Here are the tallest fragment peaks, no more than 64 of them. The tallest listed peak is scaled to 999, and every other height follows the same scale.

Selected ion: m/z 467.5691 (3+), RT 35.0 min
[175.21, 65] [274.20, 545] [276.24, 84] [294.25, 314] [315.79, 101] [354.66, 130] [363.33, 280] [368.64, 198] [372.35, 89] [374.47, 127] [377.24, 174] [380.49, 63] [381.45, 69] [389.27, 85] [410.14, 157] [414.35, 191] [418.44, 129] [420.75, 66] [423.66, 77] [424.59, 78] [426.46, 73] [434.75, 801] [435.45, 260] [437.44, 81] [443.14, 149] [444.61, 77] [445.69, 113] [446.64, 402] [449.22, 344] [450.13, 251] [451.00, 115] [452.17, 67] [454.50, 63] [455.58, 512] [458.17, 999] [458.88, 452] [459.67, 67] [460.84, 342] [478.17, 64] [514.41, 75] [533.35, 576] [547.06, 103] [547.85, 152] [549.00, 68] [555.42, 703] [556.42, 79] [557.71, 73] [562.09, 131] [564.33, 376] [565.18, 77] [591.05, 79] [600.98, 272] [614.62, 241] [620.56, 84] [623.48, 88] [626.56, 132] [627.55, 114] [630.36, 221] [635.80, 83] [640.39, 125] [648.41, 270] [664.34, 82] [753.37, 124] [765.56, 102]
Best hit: FLHGANIDSGDVR (firm, 99%)
Mods: none | Molecular formula: C60H93N19O20 | Precursor mass error: +0.7 ppm | Share of listed intensity explained: 32% | Cleavages seen: 6 of 12 | From protein: Collagen alpha-3(VI) chain (A0A8W8KTL2) | Protein's organism: Magallana gigas
What each peak is: 175.21: y1, 274.20: y2, 372.35: y3-NH3 or y7-H2O^2+, 377.24: b7^2+, 381.45: y7^2+, 389.27: y3, 434.75: b8^2+, 533.35: y5, 555.42: b11-H2O^2+, 564.33: b11^2+, 640.39: b6, 648.41: y6, 753.37: b7

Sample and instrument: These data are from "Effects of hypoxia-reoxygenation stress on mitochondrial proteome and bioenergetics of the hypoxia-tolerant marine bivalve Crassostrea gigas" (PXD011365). The sample was sourced from Magallana gigas. Recorded for this sample: material: gill mitochondria. Digest: trypsin. Fragmented by CID. Fragment tolerance: 0.5 m/z.